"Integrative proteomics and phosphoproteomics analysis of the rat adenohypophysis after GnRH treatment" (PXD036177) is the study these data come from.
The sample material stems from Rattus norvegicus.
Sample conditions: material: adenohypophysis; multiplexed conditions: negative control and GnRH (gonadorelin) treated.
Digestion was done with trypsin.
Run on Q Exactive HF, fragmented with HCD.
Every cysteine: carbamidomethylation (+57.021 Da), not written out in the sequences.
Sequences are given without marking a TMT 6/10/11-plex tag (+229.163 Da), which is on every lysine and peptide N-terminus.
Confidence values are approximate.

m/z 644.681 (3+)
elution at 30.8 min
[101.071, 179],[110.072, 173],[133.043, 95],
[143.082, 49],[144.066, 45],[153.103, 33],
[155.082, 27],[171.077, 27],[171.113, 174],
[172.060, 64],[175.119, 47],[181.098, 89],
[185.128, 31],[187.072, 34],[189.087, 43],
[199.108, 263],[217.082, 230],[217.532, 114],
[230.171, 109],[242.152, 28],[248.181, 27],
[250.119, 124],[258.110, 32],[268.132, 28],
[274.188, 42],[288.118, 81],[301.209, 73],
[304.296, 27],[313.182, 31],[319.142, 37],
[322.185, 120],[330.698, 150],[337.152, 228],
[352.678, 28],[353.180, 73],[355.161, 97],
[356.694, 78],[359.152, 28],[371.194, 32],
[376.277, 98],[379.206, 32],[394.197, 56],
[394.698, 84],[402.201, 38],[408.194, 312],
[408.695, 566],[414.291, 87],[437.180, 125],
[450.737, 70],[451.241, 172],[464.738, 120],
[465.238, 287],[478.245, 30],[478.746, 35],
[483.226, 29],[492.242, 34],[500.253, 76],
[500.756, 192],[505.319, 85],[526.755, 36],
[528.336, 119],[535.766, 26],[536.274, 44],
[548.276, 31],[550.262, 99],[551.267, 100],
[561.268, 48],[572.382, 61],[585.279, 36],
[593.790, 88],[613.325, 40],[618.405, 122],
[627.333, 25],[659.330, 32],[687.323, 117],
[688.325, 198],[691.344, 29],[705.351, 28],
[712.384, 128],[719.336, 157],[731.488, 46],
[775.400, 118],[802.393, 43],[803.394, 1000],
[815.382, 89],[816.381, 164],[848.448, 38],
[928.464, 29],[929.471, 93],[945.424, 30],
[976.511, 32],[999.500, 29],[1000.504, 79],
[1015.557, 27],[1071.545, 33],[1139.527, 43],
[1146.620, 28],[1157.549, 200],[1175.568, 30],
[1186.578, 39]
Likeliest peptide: CSNQPEQQILEK
Conf.: fairly high
Mods: only the fixed ones; Calculated monoisotopic mass: 1931.0188 Da; Bonds covered: 7 of 11; Observed mass: 1931.021 Da; Order taken from the database: C1-Q4
What each peak is: 376.277 y1; 505.319 y2; 618.405 y3; 731.488 y4; 719.336 b4; 816.381 b5; 945.424 b6; 691.344 a4; 101.071 imm(Q); 133.043 imm(C(cam)); 230.171 whole tag